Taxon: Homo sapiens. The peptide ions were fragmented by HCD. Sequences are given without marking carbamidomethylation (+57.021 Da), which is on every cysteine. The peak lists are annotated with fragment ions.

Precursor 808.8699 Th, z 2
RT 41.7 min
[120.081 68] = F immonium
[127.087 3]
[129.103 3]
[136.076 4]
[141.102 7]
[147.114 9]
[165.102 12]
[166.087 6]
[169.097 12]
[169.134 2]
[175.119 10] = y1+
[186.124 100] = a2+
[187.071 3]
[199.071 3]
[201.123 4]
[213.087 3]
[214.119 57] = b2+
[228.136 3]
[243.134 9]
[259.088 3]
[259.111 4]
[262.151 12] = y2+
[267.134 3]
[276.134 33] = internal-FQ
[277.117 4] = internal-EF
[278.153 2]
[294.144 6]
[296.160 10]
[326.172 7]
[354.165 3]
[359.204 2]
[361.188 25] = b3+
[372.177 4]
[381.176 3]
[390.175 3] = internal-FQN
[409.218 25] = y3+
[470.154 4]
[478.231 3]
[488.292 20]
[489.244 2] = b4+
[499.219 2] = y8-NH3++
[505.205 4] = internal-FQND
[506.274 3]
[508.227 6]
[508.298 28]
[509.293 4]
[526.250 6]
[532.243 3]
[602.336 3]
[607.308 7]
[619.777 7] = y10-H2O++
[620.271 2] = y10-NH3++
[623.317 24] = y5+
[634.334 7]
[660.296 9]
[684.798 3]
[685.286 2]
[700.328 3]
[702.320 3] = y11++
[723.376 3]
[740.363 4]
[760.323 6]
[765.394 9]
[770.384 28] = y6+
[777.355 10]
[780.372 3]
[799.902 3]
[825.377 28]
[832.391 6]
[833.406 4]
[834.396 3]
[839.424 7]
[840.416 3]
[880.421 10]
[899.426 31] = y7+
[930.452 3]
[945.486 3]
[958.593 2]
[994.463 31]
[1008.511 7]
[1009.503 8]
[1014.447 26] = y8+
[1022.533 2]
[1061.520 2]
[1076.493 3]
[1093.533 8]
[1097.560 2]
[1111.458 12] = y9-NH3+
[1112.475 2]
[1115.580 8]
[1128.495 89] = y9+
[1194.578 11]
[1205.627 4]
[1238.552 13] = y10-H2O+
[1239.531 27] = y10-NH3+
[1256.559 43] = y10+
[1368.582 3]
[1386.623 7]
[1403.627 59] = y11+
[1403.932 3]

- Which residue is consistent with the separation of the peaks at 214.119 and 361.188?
  For a gap of 147.069, the match is phenylalanine (F), with residue mass 147.068.

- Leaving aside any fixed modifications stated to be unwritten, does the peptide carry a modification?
  None to report.

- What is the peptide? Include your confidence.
    NVFQNDEFDVFSR (confident)

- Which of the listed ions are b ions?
  b2, b3 and b4.

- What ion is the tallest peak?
  For m/z 186.124, the assignment is a2+: the first 2 residues (NV), charge 1+, minus CO.

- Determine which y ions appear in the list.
  y1, y2, y3, y5, y6, y7, y8, y9, y10 and y11.